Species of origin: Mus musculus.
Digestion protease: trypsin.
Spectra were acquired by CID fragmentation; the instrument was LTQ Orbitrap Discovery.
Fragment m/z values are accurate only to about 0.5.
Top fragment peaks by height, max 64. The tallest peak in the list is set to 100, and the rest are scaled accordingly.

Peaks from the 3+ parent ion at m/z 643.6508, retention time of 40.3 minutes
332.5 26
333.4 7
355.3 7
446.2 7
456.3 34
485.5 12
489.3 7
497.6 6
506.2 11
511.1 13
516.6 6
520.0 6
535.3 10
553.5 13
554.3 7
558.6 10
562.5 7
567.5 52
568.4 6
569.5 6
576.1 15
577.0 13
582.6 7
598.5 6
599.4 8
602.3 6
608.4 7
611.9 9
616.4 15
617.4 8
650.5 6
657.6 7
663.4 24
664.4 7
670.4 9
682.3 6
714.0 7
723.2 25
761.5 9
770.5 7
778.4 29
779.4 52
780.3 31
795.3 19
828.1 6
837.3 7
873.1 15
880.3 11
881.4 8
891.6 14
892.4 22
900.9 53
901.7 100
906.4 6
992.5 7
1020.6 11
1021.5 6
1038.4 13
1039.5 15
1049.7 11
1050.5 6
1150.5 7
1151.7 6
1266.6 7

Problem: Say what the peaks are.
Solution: y4 2+ 332.5 | y6 2+ 446.2 | b5 485.5 | y3 489.3 | b10-H2O 2+ 511.1 | y13 3+ 558.6 | b6-NH3 599.4 | b6 616.4 | b6 13C 617.4 | y10 2+ 657.6 | y4 663.4 | y4 13C 664.4 | y11 2+ 723.2 | b7-H2O or y5-NH3 761.5 | y5 778.4 | b7 or y12 2+ 779.4 | b8 880.3 | b8 13C 881.4 | y6 891.6 | y15 2+ 900.9 | y7 992.5 | b10-H2O 1020.6 | b10-H2O 13C 1021.5 | b10 1038.4 | y8 1049.7 | y8 13C 1050.5 | y9 1150.5 | b12 1266.6

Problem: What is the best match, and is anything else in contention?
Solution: KGADIMYTGTLDC(pam)WRK
Conf.: 0.90

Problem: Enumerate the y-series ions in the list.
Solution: y3, y4, y5, y6, y7, y8, y9, y10, y11, y13 and y15.

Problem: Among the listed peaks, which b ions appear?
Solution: b5, b6, b8, b10 and b12.